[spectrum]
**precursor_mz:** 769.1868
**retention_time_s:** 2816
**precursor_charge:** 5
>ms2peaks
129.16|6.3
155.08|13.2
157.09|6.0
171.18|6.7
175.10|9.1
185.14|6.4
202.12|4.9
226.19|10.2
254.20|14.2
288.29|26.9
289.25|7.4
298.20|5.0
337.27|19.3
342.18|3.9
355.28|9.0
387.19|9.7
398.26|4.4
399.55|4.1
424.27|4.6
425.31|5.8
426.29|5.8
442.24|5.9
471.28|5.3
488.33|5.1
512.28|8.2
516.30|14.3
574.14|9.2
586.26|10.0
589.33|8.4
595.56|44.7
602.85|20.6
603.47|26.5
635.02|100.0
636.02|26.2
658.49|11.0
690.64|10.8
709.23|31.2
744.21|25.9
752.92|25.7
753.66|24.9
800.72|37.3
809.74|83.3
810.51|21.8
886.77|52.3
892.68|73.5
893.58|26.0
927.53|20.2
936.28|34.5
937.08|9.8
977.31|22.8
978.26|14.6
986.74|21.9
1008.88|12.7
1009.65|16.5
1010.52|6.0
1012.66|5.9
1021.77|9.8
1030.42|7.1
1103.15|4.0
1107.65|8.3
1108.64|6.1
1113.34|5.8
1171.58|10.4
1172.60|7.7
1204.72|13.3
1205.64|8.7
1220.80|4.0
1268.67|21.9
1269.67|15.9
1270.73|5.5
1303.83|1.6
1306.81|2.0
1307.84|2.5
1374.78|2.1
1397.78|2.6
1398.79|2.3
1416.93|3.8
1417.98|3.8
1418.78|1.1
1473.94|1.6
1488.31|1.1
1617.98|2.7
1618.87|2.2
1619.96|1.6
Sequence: NSPVTKTPPRDLPTIPGVTSPSSDEPPM[Oxidation]EASQSHLR (confidence 99%)
Mods: oxidation on M28
Theoretical neutral mass: 3840.8952 Da
Precursor mass error: +0.6 ppm
Protein: Eukaryotic translation initiation factor 4E-binding protein 1 (EIF4EBP1, Q13541)
Location: 64-99
Taxon: Homo sapiens
Measured neutral mass: 3840.898 Da
Stretches of unproven order: N1-S2, P3-V4, T5-L12, P13-T14, P16-G17, T19-S20, P21-D24, P27-M28, E29-Q32
Fragment matches: y1-H2O = 157.09; y1 = 175.10; b2-NH3 = 185.14; b2 = 202.12; y2 = 288.29; b4 = 398.26; y3 = 425.31; a5 = 471.28; y4 = 512.28; y10++ = 586.26; y11++ = 635.02; b14++ = 752.92; y14++ or b15-H2O++ = 800.72; b15++ = 809.74; b17++ = 886.77; y16++ = 892.68; y8 = 927.53; b18++ = 936.28; b19++ or y18++ = 986.74; b20++ = 1030.42; y10 = 1171.58; y10 isotope = 1172.60; y11 = 1268.67; y11 isotope = 1269.67; b12 = 1306.81; y12 = 1397.78; y12 isotope = 1398.79; b15 = 1617.98; b15 isotope = 1618.87

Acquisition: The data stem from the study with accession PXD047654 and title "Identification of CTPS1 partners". Biological source: Homo sapiens. The sample: strain: HEK293T; material: cells; extract: GFP-Trap immunoprecipitate, on-bead tryptic digest. The protease here was trypsin. Measured on Orbitrap Fusion (HCD). Fragment tolerance: 0.5 m/z.